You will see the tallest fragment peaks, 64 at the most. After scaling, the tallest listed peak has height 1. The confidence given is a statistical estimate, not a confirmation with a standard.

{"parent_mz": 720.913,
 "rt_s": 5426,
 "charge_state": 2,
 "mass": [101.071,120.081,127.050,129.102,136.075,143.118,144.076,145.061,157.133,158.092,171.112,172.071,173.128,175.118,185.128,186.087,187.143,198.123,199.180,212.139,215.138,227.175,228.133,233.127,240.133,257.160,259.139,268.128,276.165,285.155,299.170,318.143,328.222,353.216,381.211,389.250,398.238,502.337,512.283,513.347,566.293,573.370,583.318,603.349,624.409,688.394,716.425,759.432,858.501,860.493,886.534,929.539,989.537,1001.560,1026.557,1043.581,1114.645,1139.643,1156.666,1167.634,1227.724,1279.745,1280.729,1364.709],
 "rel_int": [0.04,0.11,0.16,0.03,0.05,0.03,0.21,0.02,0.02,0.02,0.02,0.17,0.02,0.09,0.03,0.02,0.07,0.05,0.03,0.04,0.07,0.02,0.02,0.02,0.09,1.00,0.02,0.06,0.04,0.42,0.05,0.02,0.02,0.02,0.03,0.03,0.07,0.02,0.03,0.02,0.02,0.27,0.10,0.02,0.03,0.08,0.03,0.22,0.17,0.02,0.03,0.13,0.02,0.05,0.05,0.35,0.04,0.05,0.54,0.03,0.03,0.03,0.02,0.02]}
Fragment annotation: 175.118 y1+ +R, 276.165 y2+ +T, 389.250 y3+ +L, 502.337 y4+ +L, 573.370 y5+ +A, 688.394 y6+ +D, 759.432 y7+ +A, 858.501 y8+ +V, 929.539 y9+ +A, 1043.581 y10+ +N, 1156.666 y11+ +L, 172.071 b1+ +[+57.0215]-N, 285.155 b2+ +I, 398.238 b3+ +L, 512.283 b4+ +N, 583.318 b5+ +A, 158.092 y1-NH3+, 259.139 y2-NH3+, 1026.557 y10-NH3+, 1139.643 y11-NH3+, 268.128 b2-NH3+, 381.211 b3-NH3+, 566.293 b5-NH3+, 144.076 a1+, 257.160 a2+, 143.118 internal AV-CO, 157.133 internal AL-CO, 171.112 internal AV, 185.128 internal AL, 186.087 internal NA, 187.143 internal LT-CO, 199.180 internal IL-CO, 215.138 internal LT, 227.175 internal IL, 228.133 internal LN, 299.170 internal LNA, 328.222 internal LLT
Plausible peptides:
- [+57.0215]-NILNAVADALLTR, probability 80%
Measured neutral mass: 1439.811 Da

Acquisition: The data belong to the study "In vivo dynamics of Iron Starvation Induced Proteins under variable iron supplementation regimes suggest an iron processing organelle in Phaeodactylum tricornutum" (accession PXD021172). The sample derives from Phaeodactylum tricornutum. Conditions of this sample: material: cells. The digestion used trypsin. Instrument used: Q Exactive Plus.